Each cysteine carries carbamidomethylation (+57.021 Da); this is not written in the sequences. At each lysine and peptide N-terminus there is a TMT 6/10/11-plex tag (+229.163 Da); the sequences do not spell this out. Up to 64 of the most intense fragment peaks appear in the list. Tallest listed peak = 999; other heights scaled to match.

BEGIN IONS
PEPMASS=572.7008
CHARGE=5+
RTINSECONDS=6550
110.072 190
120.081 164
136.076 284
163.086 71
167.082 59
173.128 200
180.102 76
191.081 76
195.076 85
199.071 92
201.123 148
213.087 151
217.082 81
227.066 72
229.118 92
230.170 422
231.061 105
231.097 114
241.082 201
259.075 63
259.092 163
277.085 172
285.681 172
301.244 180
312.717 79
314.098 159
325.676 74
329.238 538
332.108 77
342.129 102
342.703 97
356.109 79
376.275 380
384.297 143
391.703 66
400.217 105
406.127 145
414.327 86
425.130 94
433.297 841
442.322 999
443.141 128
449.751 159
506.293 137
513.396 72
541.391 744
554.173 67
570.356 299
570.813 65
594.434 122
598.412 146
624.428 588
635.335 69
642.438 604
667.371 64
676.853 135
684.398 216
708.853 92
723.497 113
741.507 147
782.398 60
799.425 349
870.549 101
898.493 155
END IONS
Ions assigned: {"y1 +K": 376.275, "y2 +G": 433.297, "y3 +H": 570.356, "y3^2": 285.681, "y4 +N": 684.398, "y4^2": 342.703, "y5 +D": 799.425, "y5^2": 400.217, "y6 +V": 898.493, "y6^2": 449.751, "y7^2 +L": 506.293, "y8^2 +E": 570.813, "y9^2 +E": 635.335, "y10^2 +M[Oxidation]": 708.853, "b1 +V": 329.238, "b2 +L": 442.322, "b3 +V": 541.391, "b4 +T": 642.438, "b5 +V": 741.507, "b6 +E": 870.549, "y4-NH3": 667.371, "y5-NH3": 782.398, "y5-NH3^2": 391.703, "y10-CH4SO^2": 676.853, "b4-H2O": 624.428, "b5-H2O": 723.497, "a1": 301.244, "a2": 414.327, "a3": 513.396, "VT-CO internal": 173.128, "DT-H2O internal": 199.071, "VT internal": 201.123, "DT internal": 217.082, "VE internal": 229.118, "DD internal": 231.061, "EE-CO internal": 231.097, "EE-H2O internal": 241.082, "M[Oxidation]E-H2O internal": 259.075, "EE internal": 259.092, "M[Oxidation]E internal": 277.085, "DDT-H2O internal": 314.098, "DDT internal": 332.108, "M[Oxidation]EE internal": 406.127, "imm. H": 110.072, "cleaved tag": 230.170}
Best hit: VLVTVEEDDTIM[Oxidation]EELVDNHGK
Confidence: almost certain
Next best: none found
Modified residues: oxidation on M12
Monoisotopic mass: 2858.4625 Da
Matched intensity: 83%
Cleavages seen: 16 of 20
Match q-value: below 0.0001
Protein match: N-acetylneuraminate-9-phosphate synthase (NANS, Q9NR45)
Location: 335-355
Organism: Homo sapiens
Measured neutral mass: 2858.468 Da

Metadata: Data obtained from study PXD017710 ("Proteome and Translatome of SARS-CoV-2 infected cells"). The sample analysed here came from Homo sapiens. Sample conditions: run type: fraction series; material: cells; fraction: 2. Digestion of the proteins employed trypsin. Acquisition: HCD on Q Exactive HF.